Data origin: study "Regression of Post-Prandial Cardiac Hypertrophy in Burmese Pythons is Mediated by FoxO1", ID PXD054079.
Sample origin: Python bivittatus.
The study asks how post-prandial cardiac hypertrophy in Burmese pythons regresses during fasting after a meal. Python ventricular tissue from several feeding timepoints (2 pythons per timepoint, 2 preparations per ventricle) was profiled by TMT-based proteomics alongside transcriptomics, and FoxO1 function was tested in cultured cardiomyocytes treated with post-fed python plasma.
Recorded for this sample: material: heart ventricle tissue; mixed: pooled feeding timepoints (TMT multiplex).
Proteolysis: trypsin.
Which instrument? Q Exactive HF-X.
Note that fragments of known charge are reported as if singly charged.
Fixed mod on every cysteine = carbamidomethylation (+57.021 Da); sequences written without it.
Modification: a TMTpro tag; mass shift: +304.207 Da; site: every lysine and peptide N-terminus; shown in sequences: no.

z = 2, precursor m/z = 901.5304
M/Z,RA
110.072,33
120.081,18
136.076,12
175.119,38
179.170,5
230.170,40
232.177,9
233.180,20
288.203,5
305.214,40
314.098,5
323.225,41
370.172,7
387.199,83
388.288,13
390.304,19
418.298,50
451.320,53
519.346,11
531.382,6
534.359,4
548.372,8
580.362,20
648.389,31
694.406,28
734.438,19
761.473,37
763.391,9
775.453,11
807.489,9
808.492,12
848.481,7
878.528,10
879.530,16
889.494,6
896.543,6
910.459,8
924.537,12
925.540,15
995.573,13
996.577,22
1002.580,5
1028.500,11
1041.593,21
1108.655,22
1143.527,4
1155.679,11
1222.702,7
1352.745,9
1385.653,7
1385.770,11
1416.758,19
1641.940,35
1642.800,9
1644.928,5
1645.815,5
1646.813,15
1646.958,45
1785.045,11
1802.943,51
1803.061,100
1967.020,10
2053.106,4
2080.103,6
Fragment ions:
  451.32 y1
  580.36 y2
  694.41 y3
  807.49 y4
  878.53 y5
  1041.59 y6
  418.30 b1
  519.35 b2
  648.39 b3
  761.47 b4
  924.54 b5
  995.57 b6
  1108.66 b7
  1222.70 b8
  390.30 a1
  896.54 a5
  136.08 immonium Y
  305.21 cleaved tag
Best hit: LTELYALNEK
Estimated probability: 99%
Other candidates: -
Elemental formula: C70[13C]14H138N14[15N]4O24
Error: -1.1 ppm
Matched intensity: 33%
Backbone bonds with an ion: 9 of 9
Source protein: RING-type E3 ubiquitin transferase (TRIM25, A0A9F5INY1)
Location: 214-223
Protein's organism: Python bivittatus
Neutral mass: 1801.046 Da
Order not fixed by the main ion series: none